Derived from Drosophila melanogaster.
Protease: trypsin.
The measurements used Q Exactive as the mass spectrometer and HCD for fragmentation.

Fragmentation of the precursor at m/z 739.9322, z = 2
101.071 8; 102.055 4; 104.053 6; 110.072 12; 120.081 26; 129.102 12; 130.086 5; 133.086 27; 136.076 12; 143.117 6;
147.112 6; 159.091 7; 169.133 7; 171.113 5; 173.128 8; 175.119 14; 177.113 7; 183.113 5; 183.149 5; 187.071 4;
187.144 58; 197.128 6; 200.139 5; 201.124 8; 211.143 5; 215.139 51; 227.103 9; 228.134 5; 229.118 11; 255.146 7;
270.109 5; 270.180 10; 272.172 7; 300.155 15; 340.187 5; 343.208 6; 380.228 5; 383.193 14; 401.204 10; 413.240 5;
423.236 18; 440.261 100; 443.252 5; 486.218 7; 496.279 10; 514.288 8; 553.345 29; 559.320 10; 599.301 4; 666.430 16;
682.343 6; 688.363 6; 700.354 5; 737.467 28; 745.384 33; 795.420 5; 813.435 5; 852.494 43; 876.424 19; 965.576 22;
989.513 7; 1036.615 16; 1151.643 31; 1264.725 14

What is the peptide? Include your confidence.
TLIDALDAILPPAR (0.99)

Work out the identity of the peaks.
175.119 (y1+), 183.149 (LP-CO internal), 187.071 (DA internal), 187.144 (a2+), 197.128 (b2-H2O+), 201.124 (ID-CO internal), 211.143 (LP internal), 215.139 (b2+), 229.118 (ID internal), 300.155 (IDA internal), 343.208 (y3+), 413.240 (LIDA internal), 423.236 (y4-NH3+), 440.261 (y4+), 443.252 (b4+), 496.279 (b5-H2O+), 514.288 (b5+), 553.345 (y5+), 666.430 (y6+), 737.467 (y7+), 795.420 (b8-H2O+), 813.435 (b8+), 852.494 (y8+), 965.576 (y9+), 1036.615 (y10+), 1151.643 (y11+), 1264.725 (y12+)

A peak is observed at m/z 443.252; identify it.
The ion b4+ gives the peak at m/z 443.252; it corresponds to the first 4 residues (TLID), charge 1+.

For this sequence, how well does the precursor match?
Calculated m/z: 739.9325; error: -0.4 ppm.